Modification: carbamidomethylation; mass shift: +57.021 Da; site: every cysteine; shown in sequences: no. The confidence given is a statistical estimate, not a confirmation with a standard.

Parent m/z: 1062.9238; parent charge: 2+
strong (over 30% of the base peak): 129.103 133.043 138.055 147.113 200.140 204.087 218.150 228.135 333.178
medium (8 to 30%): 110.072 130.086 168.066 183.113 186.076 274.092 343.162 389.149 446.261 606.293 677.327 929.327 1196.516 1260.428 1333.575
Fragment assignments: 147.11 (y1); 218.15 (y2); 333.18 (y3); 446.26 (y4); 606.29 (y5); 677.33 (y6); 1196.52 (y11); 1333.58 (y12); 228.14 (b2); 343.16 (b3); 929.33 (b7); 1260.43 (b10); 129.10 (y1-H2O); 130.09 (y1-NH3); 200.14 (a2); 389.15 (CLN[Deamidated] internal); 110.07 (H immonium); 133.04 (C(cam) immonium)
Proposed peptide: NLDECCHSEDSTACLN[Deamidated]AK
P(correct): 99%
Calculated monoisotopic mass: 2123.8194 Da
Error: +6.4 ppm
Explained intensity: 78%
From protein: Vitamin D-binding protein (GC, F6T0P6)
Residues: 385-402
Protein's organism: Equus caballus
Precursor neutral mass: 2123.833 Da
Residues the ladder does not order: N1-L2, E4-C6, S8-D10, S11-T12

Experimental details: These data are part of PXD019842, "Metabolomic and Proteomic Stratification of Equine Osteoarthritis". Sample organism: Equus caballus. The sample: material: synovial fluid; extract: ProteoMiner depleted. The protease used was trypsin. Recorded on Q Exactive.